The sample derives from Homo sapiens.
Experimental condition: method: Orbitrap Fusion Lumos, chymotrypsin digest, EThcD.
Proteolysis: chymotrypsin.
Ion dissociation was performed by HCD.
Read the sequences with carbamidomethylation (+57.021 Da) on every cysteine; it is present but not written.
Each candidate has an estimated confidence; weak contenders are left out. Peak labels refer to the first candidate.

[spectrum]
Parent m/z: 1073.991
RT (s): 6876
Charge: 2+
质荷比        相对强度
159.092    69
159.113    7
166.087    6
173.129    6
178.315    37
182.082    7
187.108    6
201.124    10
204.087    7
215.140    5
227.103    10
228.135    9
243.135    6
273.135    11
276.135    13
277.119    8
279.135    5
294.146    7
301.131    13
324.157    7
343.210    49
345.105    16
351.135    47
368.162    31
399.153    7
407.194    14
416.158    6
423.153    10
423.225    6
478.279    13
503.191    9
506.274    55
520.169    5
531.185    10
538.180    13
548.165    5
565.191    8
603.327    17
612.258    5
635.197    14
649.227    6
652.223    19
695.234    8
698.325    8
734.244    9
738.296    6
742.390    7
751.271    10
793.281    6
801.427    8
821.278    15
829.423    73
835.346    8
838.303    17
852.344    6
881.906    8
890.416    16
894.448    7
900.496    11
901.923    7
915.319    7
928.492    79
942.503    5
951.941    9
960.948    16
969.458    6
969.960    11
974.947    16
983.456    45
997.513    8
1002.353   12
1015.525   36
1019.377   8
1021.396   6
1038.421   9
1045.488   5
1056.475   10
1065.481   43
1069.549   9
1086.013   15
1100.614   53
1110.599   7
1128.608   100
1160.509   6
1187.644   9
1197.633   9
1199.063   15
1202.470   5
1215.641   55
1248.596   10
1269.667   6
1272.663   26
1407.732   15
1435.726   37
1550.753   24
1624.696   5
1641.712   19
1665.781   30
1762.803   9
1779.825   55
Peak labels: {"y1": 182.08, "y2": 368.16, "y8": 1019.38, "y14": 1641.71, "b2": 187.11, "b3": 343.21, "b4": 506.27, "b5": 603.33, "b7": 829.42, "b8": 928.49, "b9": 1015.53, "b10": 1128.61, "b11": 1215.64, "b12": 1272.66, "b13": 1435.73, "b14": 1550.75, "b15": 1665.78, "b16": 1779.83, "b16(2+)": 890.42, "b17(2+)": 983.46, "y5-NH3": 695.23, "y7-NH3": 915.32, "y8-NH3": 1002.35, "y10-NH3": 1202.47, "y14-NH3": 1624.70, "b9-H2O": 997.51, "b10-H2O": 1110.60, "b11-H2O": 1197.63, "b16-NH3": 1762.80, "b16-NH3(2+)": 881.91, "b17-NH3(2+)": 974.95, "a2": 159.11, "a4": 478.28, "a7": 801.43, "a8": 900.50, "a10": 1100.61, "a11": 1187.64, "a13": 1407.73, "prec-NH3(2+)": 1065.48, "internal SI-CO": 173.13, "internal SI": 201.12, "internal PE": 227.10, "internal NW-CO": 273.14, "internal NW": 301.13, "internal PPE": 324.16, "internal DDN": 345.11, "internal DNW": 416.16, "internal SGYD": 423.15, "internal PPEV": 423.23, "internal DDNW": 531.19, "immonium W": 159.09}
Best hit: SVRYPPEVSISGYDDNWY
Chance of being right: 99%
Runners-up: none close
Modified residues: none
Chemical formula: C98H135N23O32
Theoretical neutral mass: 2145.9643 Da
Cleavages seen: 15 of 17
Organism: Homo sapiens
Order not shown by the fragments: S1-V2, P6-E7